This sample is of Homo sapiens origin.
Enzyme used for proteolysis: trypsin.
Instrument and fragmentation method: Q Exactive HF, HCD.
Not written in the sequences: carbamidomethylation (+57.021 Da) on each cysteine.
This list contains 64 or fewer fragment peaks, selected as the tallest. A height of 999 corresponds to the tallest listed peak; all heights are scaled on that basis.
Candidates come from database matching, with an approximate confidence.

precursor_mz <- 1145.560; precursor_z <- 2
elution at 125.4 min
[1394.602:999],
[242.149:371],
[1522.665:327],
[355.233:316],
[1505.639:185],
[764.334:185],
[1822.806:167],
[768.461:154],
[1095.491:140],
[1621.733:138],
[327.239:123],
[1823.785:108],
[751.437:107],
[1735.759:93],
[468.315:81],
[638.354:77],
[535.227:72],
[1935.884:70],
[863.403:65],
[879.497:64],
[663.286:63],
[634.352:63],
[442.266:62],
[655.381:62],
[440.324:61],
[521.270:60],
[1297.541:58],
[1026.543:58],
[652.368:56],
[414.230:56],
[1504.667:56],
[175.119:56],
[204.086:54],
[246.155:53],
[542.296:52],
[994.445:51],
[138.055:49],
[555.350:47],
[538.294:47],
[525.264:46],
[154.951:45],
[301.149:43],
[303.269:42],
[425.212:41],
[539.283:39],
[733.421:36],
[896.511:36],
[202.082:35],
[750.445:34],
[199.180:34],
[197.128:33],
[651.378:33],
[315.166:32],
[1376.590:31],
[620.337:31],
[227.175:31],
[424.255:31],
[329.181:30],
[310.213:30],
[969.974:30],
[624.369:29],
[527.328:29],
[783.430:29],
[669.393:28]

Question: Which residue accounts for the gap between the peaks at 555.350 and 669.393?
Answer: gap=114.043; residue=asparagine (N); residue mass=114.043

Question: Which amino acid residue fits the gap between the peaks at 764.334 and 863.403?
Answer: The residue mass of valine (V) is 99.068, which matches the gap of 99.069.

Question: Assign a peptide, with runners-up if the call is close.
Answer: GALILSNVQPSDTMVTQCEAR, near certain

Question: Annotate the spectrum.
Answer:
y12: 1394.602
b3: 242.149
y13: 1522.665
b4: 355.233
y13-NH3: 1505.639
y6: 764.334
y16: 1822.806
b8: 768.461
y9: 1095.491
y14: 1621.733
a4: 327.239
b8-NH3: 751.437
y15: 1735.759
b5: 468.315
y4: 535.227
y17: 1935.884
y7: 863.403
b9-NH3: 879.497
y5: 663.286
a5: 440.324
y11: 1297.541
b7-NH3: 652.368
y1: 175.119
y2: 246.155
y8: 994.445
b6: 555.350
SNV internal: 301.149
b9: 896.511
SN internal: 202.082
b8-H2O: 750.445
LI-CO internal: 199.180
b7-H2O: 651.378
LSN internal: 315.166
y12-H2O: 1376.590
LI internal: 227.175
VTQ internal: 329.181
b7: 669.393